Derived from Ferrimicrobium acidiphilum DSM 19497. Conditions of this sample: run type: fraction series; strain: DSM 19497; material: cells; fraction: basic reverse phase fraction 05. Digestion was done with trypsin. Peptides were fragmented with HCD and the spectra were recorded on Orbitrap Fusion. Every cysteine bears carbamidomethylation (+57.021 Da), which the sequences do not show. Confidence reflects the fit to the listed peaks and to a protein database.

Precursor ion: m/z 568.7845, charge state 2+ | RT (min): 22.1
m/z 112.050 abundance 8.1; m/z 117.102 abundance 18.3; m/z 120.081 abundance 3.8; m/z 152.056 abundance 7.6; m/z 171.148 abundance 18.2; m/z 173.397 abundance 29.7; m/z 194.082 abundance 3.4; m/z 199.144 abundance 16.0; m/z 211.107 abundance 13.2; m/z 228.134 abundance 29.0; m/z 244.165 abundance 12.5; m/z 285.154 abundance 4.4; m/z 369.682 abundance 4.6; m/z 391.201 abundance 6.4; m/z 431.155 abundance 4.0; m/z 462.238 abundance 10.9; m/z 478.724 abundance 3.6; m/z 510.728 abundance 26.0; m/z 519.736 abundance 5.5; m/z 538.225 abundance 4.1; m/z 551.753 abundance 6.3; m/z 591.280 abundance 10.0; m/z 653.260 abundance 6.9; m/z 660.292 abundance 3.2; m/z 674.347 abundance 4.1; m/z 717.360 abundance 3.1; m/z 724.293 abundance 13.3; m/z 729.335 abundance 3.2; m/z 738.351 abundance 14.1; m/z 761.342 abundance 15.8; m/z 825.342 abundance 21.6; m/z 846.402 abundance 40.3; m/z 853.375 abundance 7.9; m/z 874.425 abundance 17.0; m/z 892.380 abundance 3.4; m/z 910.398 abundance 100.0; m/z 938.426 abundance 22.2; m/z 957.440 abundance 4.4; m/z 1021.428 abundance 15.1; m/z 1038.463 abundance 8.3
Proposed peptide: VVITADESM[Oxidation]R - 99%
Calculated monoisotopic mass: 1135.5543 Da | Precursor error: +0.1 ppm | Explained intensity: 25% | From protein: acetate--CoA ligase (acsA1, A0A0D8FU52) | Organism: Ferrimicrobium acidiphilum | Measured neutral mass: 1135.554 Da | Residues the ladder does not order: E7-R10
Matched peaks:
y4	538.225
y5	653.260
y6	724.293
y7	825.342
y8	938.426
b2	199.144
y6-64	660.292
y7-64	761.342
y8-64	874.425
a2	171.148
Likely co-fragmented peptide: VQGDFEAM[Oxidation]PK (2+, m/z 569.27): b2 228.134, y2 244.165, b3 285.154, y3 391.201, y4 462.238, y5 591.280, y6 738.351, y7 853.375, y8 910.398, y9 1038.463